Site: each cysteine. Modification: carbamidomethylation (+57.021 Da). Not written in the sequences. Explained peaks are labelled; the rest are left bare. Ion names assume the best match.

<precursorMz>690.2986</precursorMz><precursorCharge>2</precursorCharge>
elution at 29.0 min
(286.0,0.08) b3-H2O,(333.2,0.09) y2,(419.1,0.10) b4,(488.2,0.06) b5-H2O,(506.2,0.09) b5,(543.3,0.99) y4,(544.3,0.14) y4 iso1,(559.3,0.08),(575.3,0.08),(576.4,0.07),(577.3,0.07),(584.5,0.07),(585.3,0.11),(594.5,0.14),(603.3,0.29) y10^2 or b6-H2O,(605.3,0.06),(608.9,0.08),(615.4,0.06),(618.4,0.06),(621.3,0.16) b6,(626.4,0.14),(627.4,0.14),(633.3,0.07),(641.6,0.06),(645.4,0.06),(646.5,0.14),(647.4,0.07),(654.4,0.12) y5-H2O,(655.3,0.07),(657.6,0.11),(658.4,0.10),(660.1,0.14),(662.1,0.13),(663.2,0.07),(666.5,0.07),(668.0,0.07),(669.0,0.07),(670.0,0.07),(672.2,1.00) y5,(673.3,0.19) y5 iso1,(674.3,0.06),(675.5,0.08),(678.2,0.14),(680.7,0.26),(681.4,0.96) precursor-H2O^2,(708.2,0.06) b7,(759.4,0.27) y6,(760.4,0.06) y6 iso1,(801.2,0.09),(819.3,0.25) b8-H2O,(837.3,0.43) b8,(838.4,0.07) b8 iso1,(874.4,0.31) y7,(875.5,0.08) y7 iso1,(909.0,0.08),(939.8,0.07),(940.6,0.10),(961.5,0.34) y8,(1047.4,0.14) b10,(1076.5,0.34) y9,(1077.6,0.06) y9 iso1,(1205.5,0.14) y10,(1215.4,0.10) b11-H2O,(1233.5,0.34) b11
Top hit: SSEDSDSEPLWK
Confidence: high, 99%
Chemical formula: C58H86N14O25
Mass error: -4.5 ppm
Intensity explained: 69%
Cleavages seen: 9 of 11
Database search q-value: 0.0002
Precursor neutral mass: 1378.583 Da

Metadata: Conditions of this sample: run type: standard; material: synthetic tryptic peptide pool. Precursors were fragmented using CID; instrument: Orbitrap Fusion ETD. Fragment masses are of low resolution, good to about 0.5 m/z. Origin: chemical peptide synthesis.